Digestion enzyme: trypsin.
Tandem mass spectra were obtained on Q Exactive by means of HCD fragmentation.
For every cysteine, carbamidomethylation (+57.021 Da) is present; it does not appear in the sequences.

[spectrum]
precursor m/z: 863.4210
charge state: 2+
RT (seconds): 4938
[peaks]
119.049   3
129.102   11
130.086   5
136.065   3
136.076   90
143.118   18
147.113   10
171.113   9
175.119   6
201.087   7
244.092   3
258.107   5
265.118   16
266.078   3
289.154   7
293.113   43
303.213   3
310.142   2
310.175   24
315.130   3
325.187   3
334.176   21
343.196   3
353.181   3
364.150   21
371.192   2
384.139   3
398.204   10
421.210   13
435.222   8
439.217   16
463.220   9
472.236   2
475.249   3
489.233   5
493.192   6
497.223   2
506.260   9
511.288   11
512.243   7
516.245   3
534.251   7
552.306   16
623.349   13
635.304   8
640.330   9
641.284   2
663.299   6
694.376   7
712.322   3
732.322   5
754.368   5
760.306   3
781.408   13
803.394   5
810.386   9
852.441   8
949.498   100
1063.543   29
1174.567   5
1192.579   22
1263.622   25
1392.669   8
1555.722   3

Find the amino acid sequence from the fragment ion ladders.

Precursor neutral mass is 1724.827 Da (m/z 863.4210, charge state 2+).

y ladder from the C-terminus, baseline water + proton = 19.018:
y1 147.113: +128.095 = K
y2 310.175: +163.062 = Y
y3 439.217: +129.042 = E
y4 552.306: +113.089 = L/I
y6 694.376: +142.070 = maybe A + A
y7 781.408: +87.032 = S
y8 852.441: +71.033 = A
y9 949.498: +97.057 = P
y10 1063.543: +114.045 = N
y11 1192.579: +129.036 = E
y12 1263.622: +71.043 = A
y13 1392.669: +129.047 = E
y14 1555.722: +163.053 = Y
Intact peptide (MH+) less the final y ion: 170.11 = perhaps A + V, or G + L/I (order unknown)

The b ladder begins at 1.007 (a proton) and is read from the N-terminus:
b2 171.113: +170.106 = perhaps A + V, or G + L/I (order unknown)
b3 334.176: +163.063 = Y
b4 463.220: +129.044 = E
b5 534.251: +71.031 = A
b6 663.299: +129.048 = E

That gives {170.106}YEAENPAS{142.070}LEYK; these steps do not settle the rest. Mass does not tell L from I, so L stands for either.

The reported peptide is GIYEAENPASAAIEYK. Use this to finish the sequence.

GI accounts for the 170.106 gap (calc. 170.106).
AA accounts for the 142.070 gap (calc. 142.074).
The whole peptide comes to 1724.826 Da, against 1724.827 measured.

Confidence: 99%
Annotated peaks: 129.10 = y1-H2O, 130.09 = y1-NH3, 136.08 = Imm-Y, 143.12 = a2, 147.11 = y1, 171.11 = b2, 201.09 = internal EA, 244.09 = internal EN, 265.12 = internal YE-CO, 293.11 = internal YE, 310.18 = y2, 315.13 = internal AEN, 334.18 = b3, 343.20 = internal SAAI, 364.15 = internal YEA, 398.20 = internal PASAA, 421.21 = y3-H2O, 435.22 = a4, 439.22 = y3, 463.22 = b4, 475.25 = y9(2+), 493.19 = internal YEAE, 506.26 = a5, 511.29 = internal PASAAI, 516.25 = b5-H2O, 534.25 = b5, 552.31 = y4, 635.30 = a6, 663.30 = b6, 694.38 = y6, 760.31 = b7-NH3, 781.41 = y7, 852.44 = y8, 949.50 = y9, 1063.54 = y10, 1174.57 = y11-H2O, 1192.58 = y11, 1263.62 = y12, 1392.67 = y13, 1555.72 = y14